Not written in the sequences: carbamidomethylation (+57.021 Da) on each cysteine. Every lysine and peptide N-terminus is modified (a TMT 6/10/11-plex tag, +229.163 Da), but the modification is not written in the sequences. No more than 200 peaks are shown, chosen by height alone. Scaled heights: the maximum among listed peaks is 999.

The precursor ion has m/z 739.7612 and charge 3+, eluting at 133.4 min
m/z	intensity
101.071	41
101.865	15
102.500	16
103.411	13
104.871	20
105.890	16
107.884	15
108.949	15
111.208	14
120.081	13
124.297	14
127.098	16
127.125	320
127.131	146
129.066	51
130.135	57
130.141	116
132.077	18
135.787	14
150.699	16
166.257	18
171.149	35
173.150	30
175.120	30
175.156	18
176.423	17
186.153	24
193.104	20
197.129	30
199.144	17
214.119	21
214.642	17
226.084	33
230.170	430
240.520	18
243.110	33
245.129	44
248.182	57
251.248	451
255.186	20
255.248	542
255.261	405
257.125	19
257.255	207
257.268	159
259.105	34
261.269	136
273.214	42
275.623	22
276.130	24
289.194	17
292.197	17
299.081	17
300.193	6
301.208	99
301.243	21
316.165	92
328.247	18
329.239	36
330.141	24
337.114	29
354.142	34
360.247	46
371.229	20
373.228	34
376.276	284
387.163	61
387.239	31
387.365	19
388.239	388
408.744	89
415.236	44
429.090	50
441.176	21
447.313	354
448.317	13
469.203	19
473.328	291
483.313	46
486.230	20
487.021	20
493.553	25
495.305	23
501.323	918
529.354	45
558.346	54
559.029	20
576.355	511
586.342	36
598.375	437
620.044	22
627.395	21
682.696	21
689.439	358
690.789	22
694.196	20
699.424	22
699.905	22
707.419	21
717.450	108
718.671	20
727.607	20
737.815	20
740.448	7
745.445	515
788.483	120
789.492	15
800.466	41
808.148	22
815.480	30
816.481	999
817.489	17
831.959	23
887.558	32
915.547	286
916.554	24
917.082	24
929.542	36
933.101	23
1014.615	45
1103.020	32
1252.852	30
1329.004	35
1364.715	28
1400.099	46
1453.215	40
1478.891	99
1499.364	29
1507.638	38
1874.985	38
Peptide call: ASIPFAVVGSNQQIEAK
ID confidence: confident
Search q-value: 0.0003
Species: Cyprinodon variegatus
Precursor neutral mass: 2216.262 Da
Order taken from the database: G9-Q13
Ions assigned:
| m/z | ion |
|---|---|
| 816.481 | b6 |
| 501.323 | b3 |
| 745.445 | b5 |
| 576.355 | y3 |
| 598.375 | b4 |
| 230.170 | whole tag |
| 388.239 | b2 |
| 689.439 | y4 |
| 447.313 | y2 |
| 127.125 | reporter ion |
| 473.328 | a3 |
| 915.547 | b7 |
| 376.276 | y1 |
| 127.131 | reporter ion |
| 788.483 | a6 |
| 130.141 | reporter ion |
| 717.450 | a5 |
| 301.208 | b1 |
| 316.165 | int. PFA |
| 387.163 | int. GSNQ |
| 130.135 | reporter ion |
| 558.346 | y3-H2O |
| 360.247 | a2 |
| 483.313 | b3-H2O |
| 1014.615 | b8 |
| 415.236 | int. PFAV |
| 245.129 | int. PF |
| 273.214 | a1 |
| 101.071 | immonium Q |
| 800.466 | y5-NH3 |
| 171.149 | int. VV-CO |
| 259.105 | int. GSN |
| 243.110 | int. NQ |
| 887.558 | a7 |
| 330.141 | int. SNQ |
| 916.554 | b7 13C |
| 257.125 | int. QQ |
| 199.144 | int. VV |
| 817.489 | b6 13C |
| 789.492 | a6 13C |
| 120.081 | immonium F |
| 448.317 | y2 13C |

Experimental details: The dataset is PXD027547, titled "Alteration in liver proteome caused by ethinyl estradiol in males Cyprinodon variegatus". The sample was taken from Cyprinodon variegatus. Conditions of this sample: run type: fraction series; material: liver; sex: male; TMT mix: 5 ethinyl estradiol 100 ng/L pools and 5 solvent control (DMSO) pools; time: 7 days exposure. Cleavage enzyme: trypsin. The peptides were measured on LTQ Orbitrap Elite.